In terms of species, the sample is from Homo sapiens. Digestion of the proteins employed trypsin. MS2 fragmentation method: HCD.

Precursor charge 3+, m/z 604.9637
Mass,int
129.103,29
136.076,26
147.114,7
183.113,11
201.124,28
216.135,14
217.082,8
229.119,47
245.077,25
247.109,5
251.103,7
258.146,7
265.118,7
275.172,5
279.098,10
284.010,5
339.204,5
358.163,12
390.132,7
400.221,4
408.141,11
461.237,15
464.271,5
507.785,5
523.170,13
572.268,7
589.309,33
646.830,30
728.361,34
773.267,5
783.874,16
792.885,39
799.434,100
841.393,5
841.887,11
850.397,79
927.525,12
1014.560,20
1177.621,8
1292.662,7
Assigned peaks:
y1-H2O 129.103
imm(Y) 136.076
y1 147.114
a2 201.124
internal SK 216.135
internal DE-CO 217.082
b2 229.119
internal DE 245.077
internal YS 251.103
y2-NH3 258.146
y2 275.172
internal YD 279.098
internal PIQ 339.204
b3 358.163
internal DEY-H2O 390.132
y7(2+) 400.221
internal DEY 408.141
y4 461.237
y8(2+) 464.271
y9(2+) 507.785
internal DEYD 523.170
y5-NH3 572.268
y11(2+) 646.830
y12(2+) 728.361
y13-H2O(2+) 783.874
y13(2+) 792.885
y7 799.434
y14-H2O(2+) 841.393
y14-NH3(2+) 841.887
y14(2+) 850.397
y8 927.525
y9 1014.560
y10 1177.621
y11 1292.662
Putative peptide: IDEYDYSKPIQGQ(deam)QK (prob. 90%); else IDEYDYSKPIQGQQ(deam)K (prob. 5%)
Elemental formula: C80H121N19O29
Precursor error: +6.3 ppm
Share of listed intensity explained: 91%
Protein: Succinate dehydrogenase [ubiquinone] flavoprotein subunit, mitochondrial (SDHA, P31040)
Residues: 601-615
Observed mass: 1811.869 Da